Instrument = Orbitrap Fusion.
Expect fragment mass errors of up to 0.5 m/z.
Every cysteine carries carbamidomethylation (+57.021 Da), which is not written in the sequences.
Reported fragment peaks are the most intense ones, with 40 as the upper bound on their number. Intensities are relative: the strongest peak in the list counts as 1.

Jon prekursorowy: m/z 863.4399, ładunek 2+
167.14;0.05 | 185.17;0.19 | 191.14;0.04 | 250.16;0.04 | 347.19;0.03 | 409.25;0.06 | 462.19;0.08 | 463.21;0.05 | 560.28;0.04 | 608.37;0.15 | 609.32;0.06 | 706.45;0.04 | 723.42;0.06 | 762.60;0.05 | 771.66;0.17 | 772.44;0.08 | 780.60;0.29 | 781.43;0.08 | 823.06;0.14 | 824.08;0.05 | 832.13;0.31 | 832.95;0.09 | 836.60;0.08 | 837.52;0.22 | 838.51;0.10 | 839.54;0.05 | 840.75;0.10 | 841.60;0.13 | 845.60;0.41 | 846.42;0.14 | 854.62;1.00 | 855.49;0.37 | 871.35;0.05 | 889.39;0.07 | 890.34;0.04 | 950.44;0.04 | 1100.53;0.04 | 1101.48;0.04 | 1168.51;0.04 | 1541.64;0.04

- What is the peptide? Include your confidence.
  R[Label:13C(6)15N(4)]IESLIDR[Label:13C(6)15N(4)]DYMER[Label:13C(6)15N(4)]
Probability correct: 99%

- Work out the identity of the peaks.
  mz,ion
185.17,y1
608.37,y4
723.42,y5
889.39,y6
780.60,y12++
409.25,b3
837.52,b7
167.14,y1-H2O
706.45,y5-NH3
871.35,y6-H2O
771.66,b12++ or y12-H2O++
854.62,precursor-H2O++
838.51,b7 13C
890.34,y6 13C